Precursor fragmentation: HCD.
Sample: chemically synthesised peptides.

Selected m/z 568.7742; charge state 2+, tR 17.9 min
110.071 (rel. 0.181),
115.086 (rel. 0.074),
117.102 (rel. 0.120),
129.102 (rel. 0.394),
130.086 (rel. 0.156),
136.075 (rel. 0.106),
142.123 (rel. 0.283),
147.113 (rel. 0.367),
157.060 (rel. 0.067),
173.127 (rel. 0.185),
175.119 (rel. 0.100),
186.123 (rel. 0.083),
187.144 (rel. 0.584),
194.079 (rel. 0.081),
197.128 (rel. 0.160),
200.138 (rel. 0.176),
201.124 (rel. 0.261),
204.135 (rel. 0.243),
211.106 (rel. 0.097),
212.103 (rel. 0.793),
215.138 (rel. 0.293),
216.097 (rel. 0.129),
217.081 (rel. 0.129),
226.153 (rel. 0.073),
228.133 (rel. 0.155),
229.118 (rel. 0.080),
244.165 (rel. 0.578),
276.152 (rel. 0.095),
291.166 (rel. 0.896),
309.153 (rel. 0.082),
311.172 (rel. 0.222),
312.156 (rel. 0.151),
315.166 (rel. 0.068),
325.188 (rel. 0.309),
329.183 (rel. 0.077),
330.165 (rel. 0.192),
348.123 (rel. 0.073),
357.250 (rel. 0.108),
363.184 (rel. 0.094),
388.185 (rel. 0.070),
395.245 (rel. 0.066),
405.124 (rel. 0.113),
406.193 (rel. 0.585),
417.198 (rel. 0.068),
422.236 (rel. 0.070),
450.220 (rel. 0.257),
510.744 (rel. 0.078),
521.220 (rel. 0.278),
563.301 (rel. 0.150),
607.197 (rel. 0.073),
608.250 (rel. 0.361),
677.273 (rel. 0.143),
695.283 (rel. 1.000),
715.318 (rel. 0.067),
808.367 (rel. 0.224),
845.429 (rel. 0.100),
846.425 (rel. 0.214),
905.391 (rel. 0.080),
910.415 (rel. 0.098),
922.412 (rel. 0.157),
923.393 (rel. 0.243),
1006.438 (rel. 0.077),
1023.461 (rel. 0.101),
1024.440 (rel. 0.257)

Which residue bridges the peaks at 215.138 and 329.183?
They sit 114.045 apart, and that matches asparagine (N) (residue mass 114.043).

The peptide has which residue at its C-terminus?
K = lysine.

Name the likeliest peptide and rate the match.
- ITNISSDDSGK	0.99

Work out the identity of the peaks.
147.11: y1
204.14: y2
291.17: y3
406.19: y4
521.22: y5
608.25: y6
695.28: y7
808.37: y8
922.41: y9
1023.46: y10
215.14: b2
329.18: b3
129.10: y1-H2O
130.09: y1-NH3
186.12: y2-H2O
388.19: y4-H2O
677.27: y7-H2O
905.39: y9-NH3
1006.44: y10-NH3
197.13: b2-H2O
311.17: b3-H2O
312.16: b3-NH3
187.14: a2
173.13: IS-CO internal
200.14: NI-CO internal
201.12: IS internal
216.10: TN internal
228.13: NI internal
315.17: NIS internal
405.12: SSDD internal

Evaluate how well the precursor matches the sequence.
Since the calculated m/z is 568.7751, the error works out to -1.6 ppm.

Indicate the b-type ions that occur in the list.
b2 and b3.

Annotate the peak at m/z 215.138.
Peak at m/z 215.138, assigned b2: the first 2 residues (IT), charge 1+.